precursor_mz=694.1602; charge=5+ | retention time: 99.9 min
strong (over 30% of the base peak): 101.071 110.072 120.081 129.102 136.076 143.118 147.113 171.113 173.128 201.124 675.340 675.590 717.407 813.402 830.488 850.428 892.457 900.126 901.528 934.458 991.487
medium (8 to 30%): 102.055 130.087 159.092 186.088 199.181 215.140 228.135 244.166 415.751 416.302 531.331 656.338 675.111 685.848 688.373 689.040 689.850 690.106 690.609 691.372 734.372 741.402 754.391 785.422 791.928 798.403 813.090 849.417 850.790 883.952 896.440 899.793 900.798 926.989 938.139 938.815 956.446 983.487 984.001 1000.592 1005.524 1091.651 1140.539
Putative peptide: AVQGVTVDPYFHDRVASFYEGQVAIWDLRK [high, 90%]
Backbone bonds with an ion: 11 of 29
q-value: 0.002
Residues whose order the peaks leave open: A1-V2, Q3-V7, P9-Y10, F11-Q22, L28-R29
Identified fragments: 101.071 is Q immonium; 102.055 is E immonium; 110.072 is H immonium; 120.081 is F immonium; 129.102 is y1-H2O+; 130.087 is y1-NH3+; 136.076 is Y immonium; 143.118 is a2+; 147.113 is y1+; 159.092 is W immonium; 171.113 is b2+; 415.751 is y6++; 416.302 is y3+; 531.331 is y4+; 717.407 is y5+; 813.090 is y20+++; 830.488 is y6+; 850.428 is b9-NH3+; 899.793 is y22+++; 900.126 is y22+++ isotope; 901.528 is y7+; 938.139 is y23+++; 1000.592 is y8+

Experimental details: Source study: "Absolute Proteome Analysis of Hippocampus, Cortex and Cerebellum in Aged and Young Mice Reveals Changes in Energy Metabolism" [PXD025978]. The sample derives from Mus musculus. Experimental condition: strain: C57BL/10J; extract: SDS lysate, MED FASP LysC and trypsin digest. The proteins had been digested by trypsin. The instrument in this experiment was Q Exactive HF; ions were fragmented by HCD.